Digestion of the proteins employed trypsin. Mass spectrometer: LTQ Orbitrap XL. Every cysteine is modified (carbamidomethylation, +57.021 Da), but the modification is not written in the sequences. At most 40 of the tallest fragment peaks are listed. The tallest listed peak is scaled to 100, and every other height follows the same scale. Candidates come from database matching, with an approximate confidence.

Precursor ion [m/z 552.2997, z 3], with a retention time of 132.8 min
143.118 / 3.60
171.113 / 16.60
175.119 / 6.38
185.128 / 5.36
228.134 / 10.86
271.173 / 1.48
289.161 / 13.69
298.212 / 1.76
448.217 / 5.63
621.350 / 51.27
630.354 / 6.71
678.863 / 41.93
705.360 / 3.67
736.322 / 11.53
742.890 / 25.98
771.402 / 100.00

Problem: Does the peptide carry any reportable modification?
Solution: Yes, the peptide is modified: deamidation on N5.

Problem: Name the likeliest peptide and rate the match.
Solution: IGGAN(+0.98)GIGRLDIVENR
Match confidence: 99%
Not ruled out: none

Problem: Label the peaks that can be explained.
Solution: 771.402 is y15++, 621.350 is y11++, 678.863 is y12++, 742.890 is y14++, 171.113 is b2, 289.161 is y2, 228.134 is b3, 630.354 is y5, 175.119 is y1, 143.118 is a2

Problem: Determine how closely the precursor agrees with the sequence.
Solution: Calculation gives m/z 552.3006, hence an error of -1.5 ppm.

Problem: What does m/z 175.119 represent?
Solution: It is y1 at m/z 175.119: the last residue (R), charge 1+.

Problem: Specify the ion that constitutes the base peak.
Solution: At m/z 771.402 the ion is y15++, which denotes the last 15 residues (GGANGIGRLDIVENR), charge 2+.